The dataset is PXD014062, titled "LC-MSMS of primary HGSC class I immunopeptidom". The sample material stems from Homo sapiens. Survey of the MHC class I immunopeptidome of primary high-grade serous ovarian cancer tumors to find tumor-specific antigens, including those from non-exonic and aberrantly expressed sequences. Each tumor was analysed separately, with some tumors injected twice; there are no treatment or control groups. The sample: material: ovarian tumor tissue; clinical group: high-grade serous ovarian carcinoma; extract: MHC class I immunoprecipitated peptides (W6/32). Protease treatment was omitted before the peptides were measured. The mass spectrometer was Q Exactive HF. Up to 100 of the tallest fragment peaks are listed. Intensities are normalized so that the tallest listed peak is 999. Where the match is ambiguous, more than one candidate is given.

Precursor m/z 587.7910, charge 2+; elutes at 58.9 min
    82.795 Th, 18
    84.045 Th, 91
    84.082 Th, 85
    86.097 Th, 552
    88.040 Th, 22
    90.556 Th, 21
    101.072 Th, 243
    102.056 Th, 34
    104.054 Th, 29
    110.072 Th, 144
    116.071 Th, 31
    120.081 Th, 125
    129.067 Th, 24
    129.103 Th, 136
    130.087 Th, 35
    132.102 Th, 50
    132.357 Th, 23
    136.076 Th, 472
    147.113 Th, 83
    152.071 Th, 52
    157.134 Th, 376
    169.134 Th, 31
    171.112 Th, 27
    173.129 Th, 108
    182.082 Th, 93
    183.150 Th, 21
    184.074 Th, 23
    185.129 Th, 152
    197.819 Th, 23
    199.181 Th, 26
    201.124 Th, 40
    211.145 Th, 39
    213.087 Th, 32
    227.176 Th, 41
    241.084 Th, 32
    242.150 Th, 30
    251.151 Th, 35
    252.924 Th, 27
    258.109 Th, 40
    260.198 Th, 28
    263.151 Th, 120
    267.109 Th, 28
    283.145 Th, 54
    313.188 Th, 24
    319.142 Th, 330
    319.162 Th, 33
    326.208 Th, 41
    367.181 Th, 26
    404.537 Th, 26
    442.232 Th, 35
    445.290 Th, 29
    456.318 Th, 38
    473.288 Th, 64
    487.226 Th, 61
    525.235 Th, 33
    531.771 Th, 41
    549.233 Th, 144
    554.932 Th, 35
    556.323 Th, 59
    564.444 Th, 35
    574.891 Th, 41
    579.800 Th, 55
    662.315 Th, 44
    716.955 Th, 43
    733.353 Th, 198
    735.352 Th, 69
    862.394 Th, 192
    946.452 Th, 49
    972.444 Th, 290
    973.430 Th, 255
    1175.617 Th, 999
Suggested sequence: ALQEALTEHY
Estimated probability: 0.99
Molecular formula: C52H79N13O18 | Matched intensity: 54% | Precursor neutral mass: 1173.567 Da
Identified fragments: y1 (182.08) | y2 (319.14) | y4 (549.23) | y5 (662.32) | y6 (733.35) | y6(2+) (367.18) | y7 (862.39) | b2 (185.13) | b3 (313.19) | b4 (442.23) | y8-H2O (972.44) | y8-NH3 (973.43) | a2 (157.13) | int LQ (242.15) | int QE (258.11) | int EH (267.11) | immonium E-H2O (84.05) | immonium L/I (86.10) | immonium Q (101.07) | immonium E (102.06) | immonium H (110.07) | immonium Y (136.08)